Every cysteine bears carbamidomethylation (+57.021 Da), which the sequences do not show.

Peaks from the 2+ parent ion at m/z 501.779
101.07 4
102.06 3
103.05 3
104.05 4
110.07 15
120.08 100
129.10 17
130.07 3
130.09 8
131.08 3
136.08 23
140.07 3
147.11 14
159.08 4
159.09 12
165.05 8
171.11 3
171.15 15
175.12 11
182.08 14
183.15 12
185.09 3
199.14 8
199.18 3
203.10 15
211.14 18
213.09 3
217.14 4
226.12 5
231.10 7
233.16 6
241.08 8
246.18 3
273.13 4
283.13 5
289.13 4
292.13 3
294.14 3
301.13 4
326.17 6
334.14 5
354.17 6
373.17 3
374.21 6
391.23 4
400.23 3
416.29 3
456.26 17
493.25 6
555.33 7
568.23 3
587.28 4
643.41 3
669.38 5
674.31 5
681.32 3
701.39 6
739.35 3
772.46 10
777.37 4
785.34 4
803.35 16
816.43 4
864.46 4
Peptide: TEENLAVVK, fairly high, 90%
Mods: none
Calculated monoisotopic mass: 1001.5393 Da
Share of listed intensity explained: 16%
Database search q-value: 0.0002
Residues whose order the peaks leave open: T1-E2, N4-L5, A6-V7
Assigned peaks: 102.06 (E immonium), 129.10 (y1-H2O), 130.09 (y1-NH3), 147.11 (y1), 203.10 (a2), 213.09 (b2-H2O), 231.10 (b2), 246.18 (y2), 416.29 (y4), 643.41 (y6), 772.46 (y7)

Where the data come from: Digestion was done with trypsin. Fragmentation was done with HCD.